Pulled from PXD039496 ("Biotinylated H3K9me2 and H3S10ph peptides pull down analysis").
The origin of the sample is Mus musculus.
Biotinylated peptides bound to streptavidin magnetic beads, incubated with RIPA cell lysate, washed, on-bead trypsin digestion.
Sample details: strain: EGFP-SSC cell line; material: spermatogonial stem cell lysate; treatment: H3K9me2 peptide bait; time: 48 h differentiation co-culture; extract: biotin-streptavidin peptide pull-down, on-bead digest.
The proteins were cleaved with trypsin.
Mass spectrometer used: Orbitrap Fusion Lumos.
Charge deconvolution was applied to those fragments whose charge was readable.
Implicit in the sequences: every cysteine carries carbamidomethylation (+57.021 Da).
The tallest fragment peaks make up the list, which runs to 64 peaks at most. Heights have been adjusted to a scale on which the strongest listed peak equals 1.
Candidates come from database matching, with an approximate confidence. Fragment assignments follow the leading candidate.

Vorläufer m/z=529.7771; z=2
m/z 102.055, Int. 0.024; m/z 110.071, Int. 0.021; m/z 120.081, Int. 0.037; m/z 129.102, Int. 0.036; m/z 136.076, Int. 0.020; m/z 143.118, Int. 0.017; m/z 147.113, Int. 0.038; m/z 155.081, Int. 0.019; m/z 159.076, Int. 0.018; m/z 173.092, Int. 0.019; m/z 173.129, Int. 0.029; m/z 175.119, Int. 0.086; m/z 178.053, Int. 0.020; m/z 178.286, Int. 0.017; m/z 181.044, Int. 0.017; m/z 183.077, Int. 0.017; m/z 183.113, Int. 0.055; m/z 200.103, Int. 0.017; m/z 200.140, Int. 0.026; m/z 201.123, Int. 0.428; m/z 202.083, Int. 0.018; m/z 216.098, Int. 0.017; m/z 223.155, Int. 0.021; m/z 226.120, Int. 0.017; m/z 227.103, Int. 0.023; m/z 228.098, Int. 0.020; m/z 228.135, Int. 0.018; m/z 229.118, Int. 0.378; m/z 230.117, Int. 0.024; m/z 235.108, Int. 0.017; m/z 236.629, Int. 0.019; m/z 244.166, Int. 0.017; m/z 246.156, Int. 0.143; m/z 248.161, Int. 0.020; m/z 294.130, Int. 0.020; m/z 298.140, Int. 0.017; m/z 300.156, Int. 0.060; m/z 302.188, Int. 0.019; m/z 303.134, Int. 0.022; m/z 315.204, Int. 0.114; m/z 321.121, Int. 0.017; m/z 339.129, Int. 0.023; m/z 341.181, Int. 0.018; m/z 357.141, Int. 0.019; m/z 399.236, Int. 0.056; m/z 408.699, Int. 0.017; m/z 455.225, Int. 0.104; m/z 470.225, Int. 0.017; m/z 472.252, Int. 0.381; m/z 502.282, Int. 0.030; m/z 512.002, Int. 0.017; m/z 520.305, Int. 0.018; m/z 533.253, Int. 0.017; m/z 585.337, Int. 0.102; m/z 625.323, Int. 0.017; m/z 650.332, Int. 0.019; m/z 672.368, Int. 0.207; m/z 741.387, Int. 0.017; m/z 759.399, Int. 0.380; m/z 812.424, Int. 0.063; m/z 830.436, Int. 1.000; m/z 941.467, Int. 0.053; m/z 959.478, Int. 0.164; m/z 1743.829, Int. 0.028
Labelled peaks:
102.06: imm(E)
159.08: AS internal
175.12: y1
201.12: a2
227.10: PE internal
229.12: b2
246.16: y2
298.14: PEA internal
300.16: b3
455.23: y4-17
472.25: y4
585.34: y5
672.37: y6
741.39: y7-18
759.40: y7
812.42: y8-18
830.44: y8
941.47: y9-18
959.48: y9
Likeliest peptide: VEASSLPEAR (prob. 99%)
Modified residues: none
Molecular formula: C44H75N13O17
Calculated mass: 1057.5404 Da
Matched intensity: 77%
Backbone bonds with an ion: 8 of 9
Observed mass: 1057.540 Da
Order not shown by the fragments: P7-E8